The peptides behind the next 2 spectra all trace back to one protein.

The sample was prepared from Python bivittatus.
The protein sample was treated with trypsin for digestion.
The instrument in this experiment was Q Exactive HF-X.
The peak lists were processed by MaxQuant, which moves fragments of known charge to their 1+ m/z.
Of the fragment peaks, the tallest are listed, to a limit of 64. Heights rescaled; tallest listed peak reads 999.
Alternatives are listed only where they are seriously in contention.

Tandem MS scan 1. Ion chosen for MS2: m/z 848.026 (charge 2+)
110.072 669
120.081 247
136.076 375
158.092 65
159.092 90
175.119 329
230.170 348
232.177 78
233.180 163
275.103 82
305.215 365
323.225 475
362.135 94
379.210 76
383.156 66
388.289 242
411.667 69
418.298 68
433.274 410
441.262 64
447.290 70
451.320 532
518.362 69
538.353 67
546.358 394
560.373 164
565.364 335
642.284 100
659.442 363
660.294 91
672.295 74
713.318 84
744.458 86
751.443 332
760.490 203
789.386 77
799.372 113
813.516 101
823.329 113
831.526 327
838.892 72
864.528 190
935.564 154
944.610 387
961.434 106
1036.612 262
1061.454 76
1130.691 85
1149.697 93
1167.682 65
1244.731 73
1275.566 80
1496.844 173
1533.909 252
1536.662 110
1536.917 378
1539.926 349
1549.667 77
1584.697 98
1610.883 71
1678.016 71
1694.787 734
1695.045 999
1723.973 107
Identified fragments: 159.09: Imm-W, 305.22: tag ion, 433.27: b1, 451.32: y1, 518.36: a2, 546.36: b2, 565.36: y2, 659.44: b3, 751.44: y3, 760.49: b4, 813.52: b5-H2O, 831.53: b5, 864.53: y4, 935.56: y5, 944.61: b6, 1036.61: y6, 1130.69: b7, 1149.70: y7, 1244.73: b8, 1695.05: p
Candidate: (+304.21)-QLITALWNK(+304.21) - confident

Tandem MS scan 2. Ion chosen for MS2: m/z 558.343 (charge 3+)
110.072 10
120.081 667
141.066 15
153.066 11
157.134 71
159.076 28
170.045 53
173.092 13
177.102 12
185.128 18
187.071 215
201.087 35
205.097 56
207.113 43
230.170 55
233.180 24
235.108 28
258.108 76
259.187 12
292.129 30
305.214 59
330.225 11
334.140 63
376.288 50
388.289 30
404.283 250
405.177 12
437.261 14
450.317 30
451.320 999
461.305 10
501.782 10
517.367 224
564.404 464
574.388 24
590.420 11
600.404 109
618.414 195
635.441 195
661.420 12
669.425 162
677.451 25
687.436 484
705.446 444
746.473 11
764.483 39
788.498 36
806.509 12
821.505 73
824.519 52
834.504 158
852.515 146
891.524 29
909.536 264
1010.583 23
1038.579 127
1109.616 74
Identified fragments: 120.08: Imm-F, 157.13: internal AI-CO, 159.08: internal GE-CO, 173.09: internal EA-CO, 177.10: internal FG-CO, 185.13: internal AI, 187.07: internal GE, 201.09: internal EA, 205.10: internal FG, 207.11: internal SF-CO, 235.11: internal SF, 258.11: internal GEA, 292.13: internal SFG, 305.21: tag ion, 334.14: internal FGE, 376.29: a1, 404.28: b1, 405.18: internal FGEA, 451.32: y1, 517.37: b2, 564.40: y2, 590.42: a3, 600.40: b3-H2O, 618.41: b3, 635.44: y3, 677.45: a4, 687.44: b4-H2O, 705.45: b4, 746.47: y4-H2O, 764.48: y4, 821.51: y5, 824.52: a5, 834.50: b5-H2O, 852.52: b5, 891.52: b6-H2O, 909.54: b6, 1010.58: a7, 1038.58: b7, 1109.62: b8
Candidate: (+304.21)-VLTSFGEAIK(+304.21) - confident

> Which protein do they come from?
Hemoglobin subunit beta-2-like (LOC103064415, A0A9F2WLS5).

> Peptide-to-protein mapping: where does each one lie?
QLITALWNK (10-18), VLTSFGEAIK (68-77).

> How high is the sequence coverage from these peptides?
They cover 14% of the protein, 19 of its 134 residues.